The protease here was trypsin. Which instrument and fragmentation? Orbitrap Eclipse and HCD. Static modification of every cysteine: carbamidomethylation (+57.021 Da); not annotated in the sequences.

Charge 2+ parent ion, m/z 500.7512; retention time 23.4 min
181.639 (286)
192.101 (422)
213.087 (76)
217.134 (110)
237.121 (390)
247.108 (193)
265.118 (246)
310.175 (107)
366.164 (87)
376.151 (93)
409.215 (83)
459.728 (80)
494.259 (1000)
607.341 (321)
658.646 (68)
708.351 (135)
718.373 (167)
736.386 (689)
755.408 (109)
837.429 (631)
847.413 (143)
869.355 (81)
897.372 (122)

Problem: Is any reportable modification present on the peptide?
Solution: No, there is none to report.

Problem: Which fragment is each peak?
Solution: y2 +YK at 310.175 | y4 +PS at 494.259 | y5 +L at 607.341 | y6 +E at 736.386 | y7 +T at 837.429 | b2 +YT at 265.118 | y6-H2O at 718.373 | b2-H2O at 247.108 | b3-H2O at 376.151 | a2 at 237.121 | a3 at 366.164

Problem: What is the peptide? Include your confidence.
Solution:
- YTELPSYK - 99%

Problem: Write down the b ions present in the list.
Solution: b2.